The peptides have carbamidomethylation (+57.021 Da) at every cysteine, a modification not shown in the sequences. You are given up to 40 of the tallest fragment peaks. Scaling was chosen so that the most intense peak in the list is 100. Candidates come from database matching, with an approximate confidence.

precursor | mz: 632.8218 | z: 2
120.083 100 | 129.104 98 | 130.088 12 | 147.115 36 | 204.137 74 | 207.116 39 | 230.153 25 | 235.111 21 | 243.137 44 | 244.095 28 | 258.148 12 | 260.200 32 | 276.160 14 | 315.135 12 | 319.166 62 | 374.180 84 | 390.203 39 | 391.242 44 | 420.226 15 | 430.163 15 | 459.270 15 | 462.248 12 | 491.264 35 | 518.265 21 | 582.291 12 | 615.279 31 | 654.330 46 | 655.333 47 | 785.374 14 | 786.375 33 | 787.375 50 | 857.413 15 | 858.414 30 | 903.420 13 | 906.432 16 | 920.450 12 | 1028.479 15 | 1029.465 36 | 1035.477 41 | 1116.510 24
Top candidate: TKETDDIWEK (fairly confident, 90%)
Monoisotopic mass: 1263.5983 Da
Error: +24.3 ppm
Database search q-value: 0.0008
Observed mass: 1263.629 Da
Peak annotations: {"y1-H2O": 129.104, "y6-H2O": 787.375, "y8": 1035.477, "y1": 147.115, "b2": 230.153, "y7": 906.432, "b7-H2O": 785.374, "y2": 276.160, "y2-H2O": 258.148, "y1-NH3": 130.088, "y9²⁺": 582.291}

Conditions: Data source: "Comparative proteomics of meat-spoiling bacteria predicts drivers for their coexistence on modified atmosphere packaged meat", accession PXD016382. The sample: material: bacterial cells; medium: meat simulation medium; time: exponential growth phase. The digest was prepared with trypsin. Fragmentation by HCD; spectra measured on Q Exactive HF-X.